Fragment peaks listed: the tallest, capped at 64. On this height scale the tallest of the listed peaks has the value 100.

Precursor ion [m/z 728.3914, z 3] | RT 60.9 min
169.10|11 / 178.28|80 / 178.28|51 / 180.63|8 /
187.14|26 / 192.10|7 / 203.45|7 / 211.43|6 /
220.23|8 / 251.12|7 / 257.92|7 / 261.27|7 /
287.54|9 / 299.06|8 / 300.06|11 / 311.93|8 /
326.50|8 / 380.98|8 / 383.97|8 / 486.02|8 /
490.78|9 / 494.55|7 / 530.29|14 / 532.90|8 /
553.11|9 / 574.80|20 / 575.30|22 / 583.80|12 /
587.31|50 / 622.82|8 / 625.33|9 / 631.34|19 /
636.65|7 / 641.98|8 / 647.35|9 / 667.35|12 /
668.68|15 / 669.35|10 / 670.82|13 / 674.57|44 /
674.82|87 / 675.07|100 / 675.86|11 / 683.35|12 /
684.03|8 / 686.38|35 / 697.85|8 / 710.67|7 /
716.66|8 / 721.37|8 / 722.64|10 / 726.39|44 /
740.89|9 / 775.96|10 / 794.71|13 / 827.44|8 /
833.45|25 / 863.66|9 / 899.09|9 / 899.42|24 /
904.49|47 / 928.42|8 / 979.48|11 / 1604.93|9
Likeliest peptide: HLQFTVPAGQSIAFVGPTGAGK
Estimated confidence: 90%
Competing matches: -
Elemental formula: C100H155N27O28
Theoretical neutral mass: 2182.1535 Da
Intensity explained: 29%
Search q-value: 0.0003
Protein: Uncharacterized ABC transporter ATP-binding protein YfiC (yfiC, P54719)
Taxon: Bacillus subtilis
Neutral mass: 2182.152 Da
Peaks accounted for:
530.29	y6
574.80	b11-H2O(2+)
575.30	b11-H2O(2+) iso1
583.80	b11(2+)
587.31	y7
631.34	b12-H2O(2+)
667.35	b13-NH3(2+)
669.35	y8-NH3
675.86	b13(2+)
686.38	y8
726.39	b6
827.44	b16(2+)
833.45	y9
904.49	y10

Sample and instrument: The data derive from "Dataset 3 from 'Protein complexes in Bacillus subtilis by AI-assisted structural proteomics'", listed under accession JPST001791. The sample is from Bacillus subtilis subsp. subtilis str. 168. Experimental condition: strain: 168; material: cells, soluble proteome; treatment: in-cell crosslinking with DSSO; extract: crosslinked peptides enriched by cation exchange and size exclusion chromatography. enzyme=trypsin. Acquisition instrument: Orbitrap Fusion Lumos.